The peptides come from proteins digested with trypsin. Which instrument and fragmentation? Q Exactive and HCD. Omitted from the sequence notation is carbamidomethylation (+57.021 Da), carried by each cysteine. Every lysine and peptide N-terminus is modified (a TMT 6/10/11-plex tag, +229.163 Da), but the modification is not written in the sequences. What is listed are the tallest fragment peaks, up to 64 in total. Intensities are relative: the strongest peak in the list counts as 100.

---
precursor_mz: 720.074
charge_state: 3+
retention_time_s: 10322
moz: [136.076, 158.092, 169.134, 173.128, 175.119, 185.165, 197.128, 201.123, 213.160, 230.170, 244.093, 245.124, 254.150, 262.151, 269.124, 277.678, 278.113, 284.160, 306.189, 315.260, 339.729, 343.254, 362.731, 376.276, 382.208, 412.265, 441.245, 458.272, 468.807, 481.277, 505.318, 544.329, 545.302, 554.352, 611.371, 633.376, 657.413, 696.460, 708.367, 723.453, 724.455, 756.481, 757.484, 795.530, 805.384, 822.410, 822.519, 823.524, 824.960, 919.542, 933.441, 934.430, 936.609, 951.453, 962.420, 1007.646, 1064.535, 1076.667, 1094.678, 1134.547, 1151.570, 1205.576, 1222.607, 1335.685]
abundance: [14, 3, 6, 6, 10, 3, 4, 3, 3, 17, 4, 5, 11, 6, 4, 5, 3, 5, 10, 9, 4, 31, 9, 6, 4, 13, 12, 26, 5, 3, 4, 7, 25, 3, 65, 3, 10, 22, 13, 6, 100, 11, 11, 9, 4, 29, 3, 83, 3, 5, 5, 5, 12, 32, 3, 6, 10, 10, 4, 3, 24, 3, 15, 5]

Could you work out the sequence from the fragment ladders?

For precursor m/z 720.074 and charge 3+: neutral mass 2157.200 Da.

Here is the y series, read from the C-terminus and starting from water plus a proton (19.018):
y1 175.119: +156.101 = R
y2 262.151: +87.032 = S
y4 458.272: +196.121 = possibly P + V
y5 545.302: +87.030 = S
y6 708.367: +163.065 = Y
y7 822.410: +114.043 = N
y8 951.453: +129.043 = E
y9 1064.535: +113.082 = L/I
y10 1151.570: +87.035 = S
y11 1222.607: +71.037 = A
y12 1335.685: +113.078 = L/I
The gap from the last y ion to the whole peptide (MH+) is 822.52, which corresponds to a gap, left open

b series from the N-terminal end, starting value H+ (1.007):
b1 343.254: +342.247 = L/I with the terminal +229.16
b3 554.352: +211.098 = possibly N + P
b4 611.371: +57.019 = G
b5 724.455: +113.084 = L/I
b6 823.524: +99.069 = V
b7 936.609: +113.085 = L/I
b8 1007.646: +71.037 = A
b9 1094.678: +87.032 = S

Reading, N- to C-terminus: L[gap 211.098]GLVLASLENYS[gap 196.121]SR (unresolved stretches are given as masses). Mass does not tell L from I, so L stands for either.

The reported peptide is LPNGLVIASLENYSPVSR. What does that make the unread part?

211.098 Da is PN, whose residues add up to 211.096.
196.121 Da is PV, whose residues add up to 196.121.
The peptide's calculated mass is 2157.200 Da.

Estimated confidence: firm, 99%
Marked peaks: Imm-Y (136.076), y1-NH3 (158.092), int. PV-CO (169.134), int. SL-CO (173.128), y1 (175.119), int. LV-CO (185.165), int. PV (197.128), int. SL (201.123), int. LV (213.160), intact tag (230.170), int. EN (244.093), y2-NH3 (245.124), y2 (262.151), int. PNG (269.124), int. NY (278.113), int. SPV (284.160), a1 (315.260), b1 (343.254), int. PNGL (382.208), y4-NH3 (441.245), y4 (458.272), int. PNGLV (481.277), y5 (545.302), b3 (554.352), b4 (611.371), a5 (696.460), y6 (708.367), b5 (724.455), a6 (795.530), y7-NH3 (805.384), y7 (822.410), b6 (823.524), y8-H2O (933.441), y8-NH3 (934.430), b7 (936.609), y8 (951.453), b8 (1007.646), y9 (1064.535), b9-H2O (1076.667), b9 (1094.678), y10-NH3 (1134.547), y10 (1151.570), y11-NH3 (1205.576), y11 (1222.607), y12 (1335.685)